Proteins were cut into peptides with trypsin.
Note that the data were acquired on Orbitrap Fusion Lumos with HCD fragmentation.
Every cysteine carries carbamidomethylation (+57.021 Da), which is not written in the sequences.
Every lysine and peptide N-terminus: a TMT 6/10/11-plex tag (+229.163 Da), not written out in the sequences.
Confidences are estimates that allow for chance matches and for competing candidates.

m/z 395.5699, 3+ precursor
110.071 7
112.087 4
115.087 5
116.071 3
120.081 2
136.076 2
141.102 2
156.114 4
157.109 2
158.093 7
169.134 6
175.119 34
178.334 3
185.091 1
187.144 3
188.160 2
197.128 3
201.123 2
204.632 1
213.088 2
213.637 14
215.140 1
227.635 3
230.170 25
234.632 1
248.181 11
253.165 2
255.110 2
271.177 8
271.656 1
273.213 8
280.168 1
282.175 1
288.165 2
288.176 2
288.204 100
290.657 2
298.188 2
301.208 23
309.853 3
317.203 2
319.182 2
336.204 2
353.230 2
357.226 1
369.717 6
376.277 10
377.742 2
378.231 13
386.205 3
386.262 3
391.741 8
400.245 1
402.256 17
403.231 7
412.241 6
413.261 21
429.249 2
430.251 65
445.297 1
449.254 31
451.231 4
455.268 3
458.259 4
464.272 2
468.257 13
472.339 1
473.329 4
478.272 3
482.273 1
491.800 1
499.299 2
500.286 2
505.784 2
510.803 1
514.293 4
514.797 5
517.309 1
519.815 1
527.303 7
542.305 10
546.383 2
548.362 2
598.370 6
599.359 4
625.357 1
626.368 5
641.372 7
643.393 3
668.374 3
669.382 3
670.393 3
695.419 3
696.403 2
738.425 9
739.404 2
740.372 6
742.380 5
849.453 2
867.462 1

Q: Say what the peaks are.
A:
m/z 112.087: R-NH3 immonium
m/z 157.109: y(1)-H2O
m/z 158.093: y(1)-NH3
m/z 169.134: PV-CO internal
m/z 175.119: y(1)
m/z 197.128: PV internal
m/z 230.170: whole tag
m/z 271.177: y(2)-NH3
m/z 271.656: y(4)-NH3++
m/z 273.213: a(1)
m/z 280.168: y(4)++
m/z 288.204: y(2)
m/z 301.208: b(1)
m/z 353.230: PVR internal
m/z 369.717: y(6)-NH3++
m/z 378.231: y(6)++
m/z 386.205: y(3)-NH3
m/z 391.741: b(5)++
m/z 402.256: a(2)
m/z 403.231: y(3)
m/z 412.241: b(2)-H2O
m/z 430.251: b(2)
m/z 449.254: b(6)++
m/z 468.257: PVRD internal
m/z 482.273: EPVR internal
m/z 527.303: b(3)
m/z 542.305: y(4)-NH3
m/z 626.368: b(4)
m/z 641.372: y(5)-NH3
m/z 738.425: y(6)-NH3
m/z 867.462: y(7)-NH3

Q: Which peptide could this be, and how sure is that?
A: AEPVRDIR (confident, 99%)

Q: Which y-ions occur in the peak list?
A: y1, y2, y3, y4 and y6.